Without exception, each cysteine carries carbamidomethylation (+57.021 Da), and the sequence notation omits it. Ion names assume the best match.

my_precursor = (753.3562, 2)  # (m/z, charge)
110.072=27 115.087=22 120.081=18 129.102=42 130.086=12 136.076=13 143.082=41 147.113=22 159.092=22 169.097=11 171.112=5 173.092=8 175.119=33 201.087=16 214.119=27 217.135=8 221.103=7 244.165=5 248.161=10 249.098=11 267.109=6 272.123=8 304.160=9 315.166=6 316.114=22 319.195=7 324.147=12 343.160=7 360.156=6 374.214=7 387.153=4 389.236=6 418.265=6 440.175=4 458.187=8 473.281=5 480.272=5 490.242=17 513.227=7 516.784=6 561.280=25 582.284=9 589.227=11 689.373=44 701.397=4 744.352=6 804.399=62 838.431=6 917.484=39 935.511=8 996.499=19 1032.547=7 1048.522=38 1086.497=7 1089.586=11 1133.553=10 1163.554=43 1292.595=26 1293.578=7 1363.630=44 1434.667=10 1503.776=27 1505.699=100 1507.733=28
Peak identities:
- 115.09: a2
- 143.08: b2
- 159.09: immonium W
- 173.09: int(AE-CO)
- 175.12: y1
- 201.09: int(AE)
- 214.12: b3
- 272.12: int(AAE)
- 304.16: y2
- 315.17: a4
- 316.11: int(AED)
- 343.16: b4
- 360.16: int(DMI)
- 387.15: int(AAED)
- 440.18: b5-H2O
- 458.19: b5
- 490.24: y3
- 561.28: y4
- 582.28: y9²⁺
- 589.23: b6
- 689.37: y5
- 744.35: parent-H2O²⁺
- 804.40: y6
- 917.48: y7
- 1048.52: y8
- 1163.55: y9
- 1292.60: y10
- 1363.63: y11
- 1434.67: y12
- 1505.70: parent
Best hit: AAAEDMIDKAWER
Chance of being right: 99%
Chemical formula: C64H100N18O22S; Theoretical neutral mass: 1504.6980 Da; Error: -0.1 ppm; Matched intensity: 65%; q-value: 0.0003; Taxon: Brachypodium distachyon; Order not fixed by the main ion series: none

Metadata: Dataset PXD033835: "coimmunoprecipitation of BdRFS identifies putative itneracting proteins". Sample from Brachypodium distachyon. The sample: material: leaf; health: healthy; extract: co-immunoprecipitation eluate, in-gel trypsin digest. Peptides were generated by digestion with trypsin. Run on Q Exactive HF. The peak lists were processed by MaxQuant, which moves fragments of known charge to their 1+ m/z.